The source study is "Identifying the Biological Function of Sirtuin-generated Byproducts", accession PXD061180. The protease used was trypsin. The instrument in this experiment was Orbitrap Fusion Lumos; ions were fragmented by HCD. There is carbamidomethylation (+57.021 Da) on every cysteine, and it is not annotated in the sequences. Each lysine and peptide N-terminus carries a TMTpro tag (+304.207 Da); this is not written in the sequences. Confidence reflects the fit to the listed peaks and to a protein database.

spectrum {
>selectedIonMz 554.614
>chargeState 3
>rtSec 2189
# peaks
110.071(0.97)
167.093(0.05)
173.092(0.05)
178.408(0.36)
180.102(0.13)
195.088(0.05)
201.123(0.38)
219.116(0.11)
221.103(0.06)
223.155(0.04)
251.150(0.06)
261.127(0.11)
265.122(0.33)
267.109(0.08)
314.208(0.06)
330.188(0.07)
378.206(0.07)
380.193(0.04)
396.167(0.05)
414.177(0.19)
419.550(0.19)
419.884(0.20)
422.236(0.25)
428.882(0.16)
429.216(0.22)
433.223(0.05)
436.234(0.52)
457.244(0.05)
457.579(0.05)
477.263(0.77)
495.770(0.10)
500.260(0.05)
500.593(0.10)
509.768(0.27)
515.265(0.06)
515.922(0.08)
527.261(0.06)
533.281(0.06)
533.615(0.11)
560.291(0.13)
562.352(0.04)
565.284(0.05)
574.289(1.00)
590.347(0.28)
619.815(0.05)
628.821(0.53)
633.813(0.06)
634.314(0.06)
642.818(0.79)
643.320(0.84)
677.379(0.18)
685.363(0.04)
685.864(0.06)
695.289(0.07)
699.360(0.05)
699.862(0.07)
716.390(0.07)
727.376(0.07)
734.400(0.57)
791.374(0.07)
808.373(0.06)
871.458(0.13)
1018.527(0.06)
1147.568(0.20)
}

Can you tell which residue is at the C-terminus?
Valine (V).

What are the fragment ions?
mz,ion
574.289,b_8++
110.071,imm H
643.320,b_9++ iso1
642.818,b_9++
477.263,b_2
734.400,b_5
436.234,b_6++
201.123,y_2-CH4SO
265.122,y_2
590.347,b_3
509.768,b_7++
1147.568,b_8
414.177,internal-HFE
677.379,b_4
871.458,b_6
261.127,internal-LM[Oxidation]
267.109,internal-EH
791.374,y_6
727.376,y_6-CH4SO
378.206,y_3
716.390,b_5-H2O
699.862,b_10++ iso1
634.314,b_9-H2O++ iso1
515.265,y_4
1018.527,b_7
527.261,internal-FEHL
633.813,b_9-H2O++
314.208,y_3-CH4SO
533.281,p-CH4SO+++
251.150,internal-HL
396.167,internal-HFE-H2O
565.284,b_8-H2O++
167.093,internal-GH-CO
699.360,b_10++
195.088,internal-GH
223.155,internal-HL-CO
380.193,internal-EHL
562.352,a_3

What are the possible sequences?
* GDLSGHFEHLM[Oxidation]V (prob. 0.99)